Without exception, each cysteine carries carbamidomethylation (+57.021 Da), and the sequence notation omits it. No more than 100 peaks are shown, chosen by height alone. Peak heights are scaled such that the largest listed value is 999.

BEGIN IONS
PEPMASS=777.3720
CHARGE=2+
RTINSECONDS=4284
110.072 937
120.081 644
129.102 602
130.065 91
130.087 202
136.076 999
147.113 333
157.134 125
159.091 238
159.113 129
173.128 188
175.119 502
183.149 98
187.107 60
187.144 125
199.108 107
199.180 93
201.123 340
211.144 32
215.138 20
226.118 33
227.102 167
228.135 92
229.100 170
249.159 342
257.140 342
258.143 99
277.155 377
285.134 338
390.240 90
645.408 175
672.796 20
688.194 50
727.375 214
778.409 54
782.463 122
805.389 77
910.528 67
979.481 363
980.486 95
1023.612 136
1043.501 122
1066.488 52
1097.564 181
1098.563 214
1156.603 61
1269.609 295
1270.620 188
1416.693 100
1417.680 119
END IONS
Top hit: HFGDGVVDELFYR (confidence 0.90)
Modified residues: none
Error: -1.0 ppm
Bonds covered: 4 of 12
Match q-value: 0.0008
Order taken from the database: H1-F2, G3-D4, G5-D8, E9-Y12
Fragment matches: 175.119 (y1 +R), 727.375 (y5), 1097.564 (y9), 1269.609 (y11 +GD), 285.134 (b2 +HF), 257.140 (a2), 110.072 (H immonium), 120.081 (F immonium), 136.076 (Y immonium), 258.143 (a2 isotope), 1098.563 (y9 isotope), 1270.620 (y11 isotope)

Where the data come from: Sample source (organism): Arabidopsis thaliana. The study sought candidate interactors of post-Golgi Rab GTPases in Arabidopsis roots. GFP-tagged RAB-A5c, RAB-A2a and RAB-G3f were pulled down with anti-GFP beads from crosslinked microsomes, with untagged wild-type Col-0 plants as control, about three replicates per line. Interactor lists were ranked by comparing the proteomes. Sample details: strain: Col-0; material: roots; treatment: naphthyl acetic acid; dose: 5 µM; time: 3 days after treatment (17 days growth); medium: 0.3x Murashige and Skoog, 1% sucrose, liquid; extract: anti-GFP co-immunoprecipitation of crosslinked microsomes. Digestion of the proteins employed trypsin. These spectra were measured on Q Exactive.